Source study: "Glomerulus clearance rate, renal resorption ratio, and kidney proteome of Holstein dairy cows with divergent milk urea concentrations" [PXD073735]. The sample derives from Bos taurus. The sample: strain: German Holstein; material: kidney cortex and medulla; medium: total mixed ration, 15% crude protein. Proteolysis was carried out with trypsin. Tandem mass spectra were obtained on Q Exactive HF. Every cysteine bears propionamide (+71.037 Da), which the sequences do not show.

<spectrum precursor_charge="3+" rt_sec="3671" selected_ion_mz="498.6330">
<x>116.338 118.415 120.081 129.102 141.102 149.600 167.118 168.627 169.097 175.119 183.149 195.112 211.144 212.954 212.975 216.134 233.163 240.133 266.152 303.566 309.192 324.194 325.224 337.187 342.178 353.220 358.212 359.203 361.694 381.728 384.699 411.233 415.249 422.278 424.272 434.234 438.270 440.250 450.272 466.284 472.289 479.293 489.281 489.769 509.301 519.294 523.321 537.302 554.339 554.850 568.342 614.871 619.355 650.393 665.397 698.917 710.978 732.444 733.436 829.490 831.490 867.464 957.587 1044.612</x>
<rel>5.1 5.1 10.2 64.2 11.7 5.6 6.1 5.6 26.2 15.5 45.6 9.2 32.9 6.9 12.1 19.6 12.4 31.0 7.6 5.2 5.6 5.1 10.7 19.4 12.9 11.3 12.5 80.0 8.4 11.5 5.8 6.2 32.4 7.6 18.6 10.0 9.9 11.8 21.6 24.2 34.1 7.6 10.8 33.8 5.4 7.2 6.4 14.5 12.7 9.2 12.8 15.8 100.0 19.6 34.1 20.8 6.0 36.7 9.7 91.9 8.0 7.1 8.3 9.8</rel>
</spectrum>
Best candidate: PPAALSKPLFIPSR (prob. 0.99)
Modifications: none; Formula: C71H116N18O17; Mass error: +0.4 ppm; Intensity explained: 75%; Bonds covered: 12 of 13; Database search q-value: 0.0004; Taxon: Bos taurus; Neutral mass: 1492.877 Da; Order not shown by the fragments: P12-S13
Explained peaks:
175.12 → y1
359.20 → y3
472.29 → y4
619.36 → y5
732.44 → y6
829.49 → y7
415.25 → y7 2+
957.59 → y8
479.29 → y8 2+
1044.61 → y9
614.87 → y11 2+
650.39 → y12 2+
698.92 → y13 2+
466.28 → y13 3+
195.11 → b2
266.15 → b3
337.19 → b4
450.27 → b5
537.30 → b6
665.40 → b7
381.73 → b8 2+
438.27 → b9 2+
568.34 → b11 2+
342.18 → y3-NH3
358.21 → y6-NH3 2+
519.29 → b6-H2O
324.19 → b7-H2O 2+
167.12 → a2
309.19 → a4
422.28 → a5
141.10 → int(PA-CO)
169.10 → int(PA)
183.15 → int(PL-CO)
211.14 → int(PL)
216.13 → int(SK)
240.13 → int(PAA)
353.22 → int(PAAL)
440.25 → int(PAALS)
120.08 → imm. F